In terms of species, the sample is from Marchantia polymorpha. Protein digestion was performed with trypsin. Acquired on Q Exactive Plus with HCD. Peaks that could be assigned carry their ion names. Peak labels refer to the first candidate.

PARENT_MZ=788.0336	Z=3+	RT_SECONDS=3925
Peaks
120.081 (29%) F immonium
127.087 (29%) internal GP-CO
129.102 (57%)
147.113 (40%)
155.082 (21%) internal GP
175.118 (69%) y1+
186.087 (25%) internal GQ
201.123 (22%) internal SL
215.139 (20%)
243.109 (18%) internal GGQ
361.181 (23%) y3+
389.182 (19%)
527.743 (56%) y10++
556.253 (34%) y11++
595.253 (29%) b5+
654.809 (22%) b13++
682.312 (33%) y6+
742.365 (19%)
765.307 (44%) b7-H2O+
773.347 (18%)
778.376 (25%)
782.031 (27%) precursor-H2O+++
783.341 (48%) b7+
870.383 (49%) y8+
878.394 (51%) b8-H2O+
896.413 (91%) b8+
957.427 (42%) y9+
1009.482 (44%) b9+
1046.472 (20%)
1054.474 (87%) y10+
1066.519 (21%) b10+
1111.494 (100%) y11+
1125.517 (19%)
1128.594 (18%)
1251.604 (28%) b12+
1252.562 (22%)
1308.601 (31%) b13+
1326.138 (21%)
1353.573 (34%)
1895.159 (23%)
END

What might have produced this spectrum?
{"HVDNETSLLGGQGPSSTSSFADR": "confident"}

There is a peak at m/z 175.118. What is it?
Peak at m/z 175.118, assigned y1+: the last residue (R), charge 1+.

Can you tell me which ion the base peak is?
That's y11+ at m/z 1111.494, in other words the last 11 residues (GPSSTSSFADR), charge 1+.

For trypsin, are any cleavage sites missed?
No missed cleavages.

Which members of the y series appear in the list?
y1, y3, y6, y8, y9, y10 and y11.